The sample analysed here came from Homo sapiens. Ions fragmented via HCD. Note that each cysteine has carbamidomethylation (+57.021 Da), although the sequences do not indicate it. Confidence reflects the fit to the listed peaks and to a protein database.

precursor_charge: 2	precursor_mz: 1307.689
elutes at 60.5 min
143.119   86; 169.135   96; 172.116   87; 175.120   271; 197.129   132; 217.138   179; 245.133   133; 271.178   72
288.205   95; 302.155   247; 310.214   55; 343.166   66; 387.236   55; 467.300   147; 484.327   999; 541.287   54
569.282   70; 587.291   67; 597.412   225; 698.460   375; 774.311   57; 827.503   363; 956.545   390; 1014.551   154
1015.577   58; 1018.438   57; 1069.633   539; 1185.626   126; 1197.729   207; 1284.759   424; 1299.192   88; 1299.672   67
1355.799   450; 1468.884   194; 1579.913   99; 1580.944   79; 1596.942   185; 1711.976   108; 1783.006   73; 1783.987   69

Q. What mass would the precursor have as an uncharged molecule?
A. Applying (m/z − 1.00728) × 2 yields 2613.363 Da.

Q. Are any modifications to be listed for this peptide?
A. Negative.

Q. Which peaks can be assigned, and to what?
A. y1 +R at 175.120; y2 +I at 288.205; y4 +PV at 484.327; y5 +L at 597.412; y6 +T at 698.460; y7 +E at 827.503; y8 +E at 956.545; y9 +L at 1069.633; y10 +K at 1197.729; y11 +S at 1284.759; y12 +A at 1355.799; y13 +L at 1468.884; y14 +Q at 1596.942; y15 +D at 1711.976; y16 +A at 1783.006; y18++ +MN at 1014.551; y22++ at 1185.626; b2 +ML at 245.133; b3 +G at 302.155; b6 +LGD at 587.291; b10 at 1018.438; y2-NH3 at 271.178; y4-NH3 at 467.300; y14-NH3 at 1579.913; b6-H2O at 569.282; a2 at 217.138; internal PV-CO at 169.135; internal PV at 197.129; internal LPV at 310.214; internal GLGD at 343.166

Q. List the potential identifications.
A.
1. MLGLGDMNADQLASKLEETLPVIR: secure, 99%

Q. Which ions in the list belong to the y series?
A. y1, y2, y4, y5, y6, y7, y8, y9, y10, y11, y12, y13, y14, y15, y16, y18 and y22.

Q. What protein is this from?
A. ATPase GET3 (GET3, O43681), residues 207 to 230.